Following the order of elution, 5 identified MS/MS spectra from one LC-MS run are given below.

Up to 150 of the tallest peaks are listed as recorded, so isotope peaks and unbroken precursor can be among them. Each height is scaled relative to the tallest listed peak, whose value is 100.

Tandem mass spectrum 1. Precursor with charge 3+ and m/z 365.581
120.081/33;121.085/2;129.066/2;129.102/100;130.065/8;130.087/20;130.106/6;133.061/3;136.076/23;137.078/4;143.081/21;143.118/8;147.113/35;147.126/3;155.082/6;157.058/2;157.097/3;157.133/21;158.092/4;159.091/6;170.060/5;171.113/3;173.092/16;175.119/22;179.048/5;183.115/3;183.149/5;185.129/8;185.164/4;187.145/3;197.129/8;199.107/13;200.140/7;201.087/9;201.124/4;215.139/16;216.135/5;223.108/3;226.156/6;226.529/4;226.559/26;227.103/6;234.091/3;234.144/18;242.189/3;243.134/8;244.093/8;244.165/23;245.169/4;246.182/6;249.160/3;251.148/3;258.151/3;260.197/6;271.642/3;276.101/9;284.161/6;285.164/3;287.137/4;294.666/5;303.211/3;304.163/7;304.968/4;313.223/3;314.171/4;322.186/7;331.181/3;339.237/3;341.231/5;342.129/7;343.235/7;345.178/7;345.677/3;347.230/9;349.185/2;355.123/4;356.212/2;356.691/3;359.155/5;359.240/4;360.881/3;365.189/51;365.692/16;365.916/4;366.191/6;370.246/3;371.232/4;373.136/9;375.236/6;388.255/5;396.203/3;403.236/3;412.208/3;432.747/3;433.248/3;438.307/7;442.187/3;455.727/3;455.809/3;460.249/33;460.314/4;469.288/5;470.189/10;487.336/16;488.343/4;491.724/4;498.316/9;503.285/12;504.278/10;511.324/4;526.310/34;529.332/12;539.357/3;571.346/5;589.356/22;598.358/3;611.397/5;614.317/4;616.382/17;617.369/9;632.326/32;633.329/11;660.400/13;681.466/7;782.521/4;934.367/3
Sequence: ALKTPLKVPK
ID confidence: 90%
Elemental formula: C52H95N13O12 | Calculated mass: 1093.7223 Da | Intensity explained: 23% | Species: Fervidobacterium pennivorans | Precursor neutral mass: 1093.721 Da | Stretches of unproven order: A1-L2, L6-K7
Peak assignments:
mz,ion
147.11,y1 +K
244.17,y2 +P
343.24,y3 +V
681.47,y6 +PLK
341.23,y6(2+)
782.52,y7 +T
455.81,y8(2+) +K
185.13,b2 +AL
313.22,b3 +K
511.32,b5 +TP
129.10,y1-H2O
130.09,y1-NH3
226.16,y2-H2O
157.13,a2
130.11,y1-H2O isotope
245.17,y2 isotope

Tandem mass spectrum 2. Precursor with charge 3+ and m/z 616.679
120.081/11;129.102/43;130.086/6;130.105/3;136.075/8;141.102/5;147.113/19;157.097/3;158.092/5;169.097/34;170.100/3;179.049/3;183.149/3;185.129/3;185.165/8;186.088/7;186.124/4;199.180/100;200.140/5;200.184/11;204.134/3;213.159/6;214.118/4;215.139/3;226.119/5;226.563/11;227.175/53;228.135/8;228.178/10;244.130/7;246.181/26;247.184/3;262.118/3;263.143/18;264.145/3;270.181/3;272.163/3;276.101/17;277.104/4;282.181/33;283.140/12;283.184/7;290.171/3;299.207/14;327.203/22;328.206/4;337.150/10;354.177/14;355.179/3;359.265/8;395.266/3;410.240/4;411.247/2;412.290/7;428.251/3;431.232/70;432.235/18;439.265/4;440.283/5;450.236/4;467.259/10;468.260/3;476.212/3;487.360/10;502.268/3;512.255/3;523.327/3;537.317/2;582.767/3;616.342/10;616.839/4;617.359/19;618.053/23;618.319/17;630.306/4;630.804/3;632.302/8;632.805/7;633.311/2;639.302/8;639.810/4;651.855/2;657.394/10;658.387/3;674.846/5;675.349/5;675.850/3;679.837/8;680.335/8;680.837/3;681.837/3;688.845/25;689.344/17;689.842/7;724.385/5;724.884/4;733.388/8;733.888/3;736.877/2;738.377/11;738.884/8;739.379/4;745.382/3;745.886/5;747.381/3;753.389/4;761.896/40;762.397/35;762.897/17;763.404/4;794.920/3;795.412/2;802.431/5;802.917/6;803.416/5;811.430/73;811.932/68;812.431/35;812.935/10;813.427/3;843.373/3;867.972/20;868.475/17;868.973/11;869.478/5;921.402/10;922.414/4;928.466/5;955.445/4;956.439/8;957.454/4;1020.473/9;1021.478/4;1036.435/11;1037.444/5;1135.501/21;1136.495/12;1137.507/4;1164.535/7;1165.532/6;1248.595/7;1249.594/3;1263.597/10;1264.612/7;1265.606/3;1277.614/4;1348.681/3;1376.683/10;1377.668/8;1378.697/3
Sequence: ILVGYNDRSEVDKIVK
ID confidence: 99%
Elemental formula: C82H138N22O26 | Calculated mass: 1847.0153 Da | Intensity explained: 44% | Species: Fervidobacterium pennivorans | Precursor neutral mass: 1847.015 Da | Stretches of unproven order: N6-D7, R8-D12
Peak assignments:
mz,ion
147.11,y1 +K
246.18,y2 +V
359.27,y3 +I
487.36,y4 +K
537.32,y9(2+)
651.86,y11(2+) +ND
733.39,y12(2+) +Y
761.90,y13(2+) +G
811.43,y14(2+) +V
867.97,y15(2+) +L
227.18,b2 +IL
745.38,b13(2+)
129.10,y1-H2O
130.09,y1-NH3
724.39,y12-H2O(2+)
753.39,y13-NH3(2+)
802.43,y14-H2O(2+)
802.92,y14-NH3(2+)
736.88,b13-NH3(2+)
199.18,a2
270.18,int(LVG)
136.08,imm Y
130.11,y1-H2O isotope
200.18,a2 isotope
228.18,b2 isotope
247.18,y2 isotope
724.88,y12-H2O(2+) isotope
733.89,y12(2+) isotope
745.89,b13(2+) isotope
762.40,y13(2+) isotope
762.90,y13(2+) 2nd isotope
763.40,y13(2+) 3rd isotope
803.42,y14-NH3(2+) isotope
811.93,y14(2+) isotope
812.43,y14(2+) 2nd isotope
812.94,y14(2+) 3rd isotope
868.48,y15(2+) isotope
868.97,y15(2+) 2nd isotope
869.48,y15(2+) 3rd isotope

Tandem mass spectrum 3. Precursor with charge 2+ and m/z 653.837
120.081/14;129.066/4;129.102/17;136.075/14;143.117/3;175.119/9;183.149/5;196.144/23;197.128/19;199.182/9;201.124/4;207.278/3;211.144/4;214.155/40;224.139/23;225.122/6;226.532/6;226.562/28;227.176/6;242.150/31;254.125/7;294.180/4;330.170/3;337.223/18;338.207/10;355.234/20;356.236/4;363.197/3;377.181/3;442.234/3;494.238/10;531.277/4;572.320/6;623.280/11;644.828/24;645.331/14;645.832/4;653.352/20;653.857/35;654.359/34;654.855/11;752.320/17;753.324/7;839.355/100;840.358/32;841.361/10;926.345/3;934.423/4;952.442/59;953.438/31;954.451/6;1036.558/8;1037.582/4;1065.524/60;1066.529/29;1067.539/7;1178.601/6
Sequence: QLLISEEMTSR
ID confidence: 99%
Elemental formula: C54H95N15O20S | Calculated mass: 1305.6599 Da | Intensity explained: 68% | Species: Fervidobacterium pennivorans | Precursor neutral mass: 1305.659 Da | Stretches of unproven order: T9-S10
Peak assignments:
mz,ion
175.12,y1 +R
363.20,y3 +TS
494.24,y4 +M
623.28,y5 +E
752.32,y6 +E
839.36,y7 +S
952.44,y8 +I
1065.52,y9 +L
1178.60,y10 +L
242.15,b2 +QL
355.23,b3 +L
934.42,y8-H2O
224.14,b2-H2O
225.12,b2-NH3
337.22,b3-H2O
338.21,b3-NH3
214.16,a2
644.83,parent-H2O(2+)
199.18,int(LL-CO)
201.12,int(IS)
227.18,int(LL)
356.24,b3 isotope
645.33,parent-H2O(2+) isotope
645.83,parent-H2O(2+) 2nd isotope
753.32,y6 isotope
840.36,y7 isotope
841.36,y7 2nd isotope
953.44,y8 isotope
1066.53,y9 isotope
1067.54,y9 2nd isotope

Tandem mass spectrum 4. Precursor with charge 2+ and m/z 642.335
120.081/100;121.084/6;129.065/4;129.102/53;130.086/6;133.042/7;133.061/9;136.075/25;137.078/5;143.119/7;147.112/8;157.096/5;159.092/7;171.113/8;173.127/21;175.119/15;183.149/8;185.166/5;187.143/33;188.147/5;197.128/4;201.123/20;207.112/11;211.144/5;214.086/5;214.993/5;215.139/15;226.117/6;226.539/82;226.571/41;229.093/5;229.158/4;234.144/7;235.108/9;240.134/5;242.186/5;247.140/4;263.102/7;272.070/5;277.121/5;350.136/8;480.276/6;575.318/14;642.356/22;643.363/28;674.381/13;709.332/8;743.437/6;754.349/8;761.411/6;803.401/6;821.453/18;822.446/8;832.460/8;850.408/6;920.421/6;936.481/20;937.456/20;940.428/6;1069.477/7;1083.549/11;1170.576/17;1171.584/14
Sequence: ISFDFVNNISK
ID confidence: 99%
Elemental formula: C59H90N14O18 | Calculated mass: 1282.6558 Da | Intensity explained: 43% | Species: Fervidobacterium pennivorans | Precursor neutral mass: 1282.655 Da | Stretches of unproven order: none
Peak assignments:
mz,ion
147.11,y1 +K
234.14,y2 +S
575.32,y5 +NNI
674.38,y6 +V
821.45,y7 +F
936.48,y8 +D
1083.55,y9 +F
1170.58,y10 +S
201.12,b2 +IS
937.46,b8
129.10,y1-H2O
130.09,y1-NH3
920.42,b8-NH3
173.13,a2
350.14,int(SFD)
120.08,imm F
121.08,imm F isotope
1171.58,y10 isotope

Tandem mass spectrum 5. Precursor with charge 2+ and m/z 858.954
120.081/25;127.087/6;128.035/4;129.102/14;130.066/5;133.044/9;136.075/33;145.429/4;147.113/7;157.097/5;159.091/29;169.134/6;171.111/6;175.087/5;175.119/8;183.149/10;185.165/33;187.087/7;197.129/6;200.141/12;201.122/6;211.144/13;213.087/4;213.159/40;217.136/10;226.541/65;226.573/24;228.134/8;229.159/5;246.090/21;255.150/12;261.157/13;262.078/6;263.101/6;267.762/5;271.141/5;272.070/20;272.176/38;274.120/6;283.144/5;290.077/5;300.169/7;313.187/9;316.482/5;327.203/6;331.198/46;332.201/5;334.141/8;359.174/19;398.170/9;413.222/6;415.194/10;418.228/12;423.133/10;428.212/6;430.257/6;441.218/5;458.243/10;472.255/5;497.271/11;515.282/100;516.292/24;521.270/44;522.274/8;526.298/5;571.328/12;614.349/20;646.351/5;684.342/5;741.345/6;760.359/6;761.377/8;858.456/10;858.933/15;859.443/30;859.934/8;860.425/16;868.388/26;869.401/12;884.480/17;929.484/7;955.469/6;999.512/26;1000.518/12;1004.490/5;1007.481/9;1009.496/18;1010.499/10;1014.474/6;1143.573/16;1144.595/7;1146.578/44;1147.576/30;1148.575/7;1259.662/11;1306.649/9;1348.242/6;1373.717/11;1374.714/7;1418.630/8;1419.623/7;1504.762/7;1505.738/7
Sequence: VLMNLFDGNVVPSPSK
ID confidence: 99%
Elemental formula: C77H125N19O23S | Calculated mass: 1715.8916 Da | Intensity explained: 39% | Species: Fervidobacterium pennivorans | Precursor neutral mass: 1715.893 Da | Stretches of unproven order: V1-L2, G8-N9, P14-S15
Peak assignments:
mz,ion
147.11,y1 +K
331.20,y3 +PS
418.23,y4 +S
515.28,y5 +P
614.35,y6 +V
884.48,y9 +GNV
999.51,y10 +D
1146.58,y11 +F
1259.66,y12 +L
1373.72,y13 +N
213.16,b2 +VL
458.24,b4 +MN
571.33,b5 +L
1004.49,b9
129.10,y1-H2O
313.19,y3-H2O
497.27,y5-H2O
441.22,b4-NH3
185.17,a2
271.14,int(GNV)
359.17,int(LMN)
472.26,int(LMNL)
120.08,imm F
332.20,y3 isotope
1000.52,y10 isotope
1147.58,y11 isotope
1148.58,y11 2nd isotope
1374.71,y13 isotope

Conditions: The sample under study is from Fervidobacterium pennivorans DSM 9078. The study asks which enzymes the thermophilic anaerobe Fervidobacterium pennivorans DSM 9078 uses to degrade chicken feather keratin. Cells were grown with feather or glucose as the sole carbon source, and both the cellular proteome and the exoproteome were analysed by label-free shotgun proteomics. The protease used was trypsin. Acquired on Orbitrap Exploris 480.